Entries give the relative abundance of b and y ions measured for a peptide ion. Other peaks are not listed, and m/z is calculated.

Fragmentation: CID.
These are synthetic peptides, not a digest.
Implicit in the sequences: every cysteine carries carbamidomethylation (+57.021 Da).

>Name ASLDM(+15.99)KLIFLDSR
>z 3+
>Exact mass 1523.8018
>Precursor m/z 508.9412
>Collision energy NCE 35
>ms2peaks
pic 159.076 / 1.9 (b2)
pic 175.119 / 1.4 (y1)
pic 189.093 / 0.4 (y3 2+)
pic 245.635 / 5.6 (y4 2+)
pic 262.151 / 25.0 (y2)
pic 272.160 / 1.1 (b3)
pic 319.169 / 34.5 (y5 2+)
pic 375.711 / 9.6 (y6 2+)
pic 377.178 / 46.3 (y3)
pic 387.187 / 3.3 (b4)
pic 388.205 / 22.1 (b7 2+)
pic 444.747 / 42.0 (b8 2+)
pic 490.262 / 68.1 (y4)
pic 496.300 / 4.1 (y8 2+)
pic 518.281 / 11.0 (b9 2+)
pic 534.223 / 6.2 (b5)
pic 569.818 / 7.1 (y9 2+)
pic 574.823 / 24.2 (b10 2+)
pic 627.332 / 34.1 (y10 2+)
pic 632.336 / 15.4 (b11 2+)
pic 637.330 / 100.0 (y5)
pic 662.318 / 6.9 (b6)
pic 675.852 / 2.1 (b12 2+)
pic 683.874 / 41.7 (y11 2+)
pic 727.390 / 4.5 (y12 2+)
pic 750.414 / 11.0 (y6)
pic 775.402 / 31.0 (b7)
pic 863.499 / 0.3 (y7)
pic 888.486 / 26.4 (b8)
pic 1035.554 / 4.6 (b9)

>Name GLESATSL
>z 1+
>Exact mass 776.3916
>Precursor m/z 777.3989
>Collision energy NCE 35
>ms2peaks
pic 219.134 / 0.1 (y2)
pic 300.155 / 2.2 (b3)
pic 320.182 / 2.4 (y3)
pic 387.187 / 4.5 (b4)
pic 391.219 / 3.4 (y4)
pic 458.225 / 37.9 (b5)
pic 478.251 / 15.7 (y5)
pic 559.272 / 75.5 (b6)
pic 607.293 / 16.0 (y6)
pic 646.304 / 100.0 (b7)
pic 720.377 / 2.4 (y7)

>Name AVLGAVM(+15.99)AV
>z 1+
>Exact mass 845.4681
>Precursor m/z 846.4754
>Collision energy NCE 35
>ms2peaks
pic 336.159 / 2.4 (y3)
pic 341.218 / 2.3 (b4)
pic 412.255 / 11.8 (b5)
pic 435.227 / 6.2 (y4)
pic 506.264 / 1.2 (y5)
pic 511.324 / 15.6 (b6)
pic 563.286 / 9.1 (y6)
pic 658.359 / 44.6 (b7)
pic 676.370 / 28.6 (y7)
pic 729.396 / 100.0 (b8)
pic 775.438 / 3.4 (y8)

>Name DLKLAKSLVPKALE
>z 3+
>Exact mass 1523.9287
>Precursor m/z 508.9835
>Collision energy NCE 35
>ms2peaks
pic 148.060 / 1.8 (y1)
pic 179.110 / 0.2 (b3 2+)
pic 229.118 / 4.1 (b2)
pic 261.145 / 3.5 (y2)
pic 271.171 / 0.4 (b5 2+)
pic 279.168 / 9.0 (y5 2+)
pic 328.703 / 4.7 (y6 2+)
pic 332.182 / 1.1 (y3)
pic 335.218 / 4.2 (b6 2+)
pic 357.213 / 3.3 (b3)
pic 378.734 / 5.1 (b7 2+)
pic 385.245 / 1.7 (y7 2+)
pic 435.276 / 6.9 (b8 2+)
pic 460.277 / 10.0 (y4)
pic 484.811 / 22.3 (b9 2+)
pic 528.327 / 3.3 (y10 2+)
pic 533.337 / 0.8 (b10 2+)
pic 541.334 / 23.3 (b5)
pic 557.329 / 100.0 (y5)
pic 584.869 / 10.2 (y11 2+)
pic 597.384 / 5.0 (b11 2+)
pic 632.903 / 6.9 (b12 2+)
pic 648.916 / 16.0 (y12 2+)
pic 656.398 / 19.1 (y6)
pic 669.429 / 23.0 (b6)
pic 689.445 / 33.6 (b13 2+)
pic 705.458 / 3.3 (y13 2+)
pic 756.461 / 2.4 (b7)
pic 769.482 / 7.6 (y7)
pic 856.514 / 5.1 (y8)
pic 869.545 / 1.7 (b8)
pic 968.614 / 3.6 (b9)
pic 984.609 / 0.1 (y9)
pic 1065.667 / 0.1 (b10)
pic 1168.730 / 0.1 (y11)

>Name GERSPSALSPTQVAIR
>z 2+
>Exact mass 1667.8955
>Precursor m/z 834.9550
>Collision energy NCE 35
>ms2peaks
pic 288.203 / 1.5 (y2)
pic 343.172 / 14.2 (b3)
pic 359.240 / 3.0 (y3)
pic 430.204 / 9.6 (b4)
pic 436.253 / 2.5 (y8 2+)
pic 443.225 / 2.6 (b9 2+)
pic 458.309 / 3.0 (y4)
pic 491.751 / 0.8 (b10 2+)
pic 492.795 / 1.7 (y9 2+)
pic 527.257 / 2.1 (b5)
pic 528.314 / 0.6 (y10 2+)
pic 542.275 / 1.8 (b11 2+)
pic 586.367 / 7.5 (y5)
pic 606.304 / 3.6 (b12 2+)
pic 614.289 / 5.5 (b6)
pic 620.356 / 5.3 (y12 2+)
pic 655.839 / 7.3 (b13 2+)
pic 663.872 / 3.0 (y13 2+)
pic 685.326 / 7.9 (b7)
pic 687.415 / 6.0 (y6)
pic 691.357 / 5.8 (b14 2+)
pic 741.923 / 100.0 (y14 2+)
pic 784.468 / 38.1 (y7)
pic 798.410 / 32.4 (b8)
pic 806.444 / 19.6 (y15 2+)
pic 871.500 / 38.9 (y8)
pic 885.442 / 20.4 (b9)
pic 982.495 / 3.4 (b10)
pic 984.584 / 25.2 (y9)
pic 1055.621 / 15.1 (y10)
pic 1083.543 / 4.1 (b11)
pic 1142.653 / 8.0 (y11)
pic 1211.601 / 7.3 (b12)
pic 1239.706 / 63.9 (y12)
pic 1310.670 / 10.5 (b13)
pic 1326.738 / 40.0 (y13)
pic 1381.707 / 10.1 (b14)
pic 1482.839 / 0.2 (y14)
pic 1494.791 / 30.2 (b15)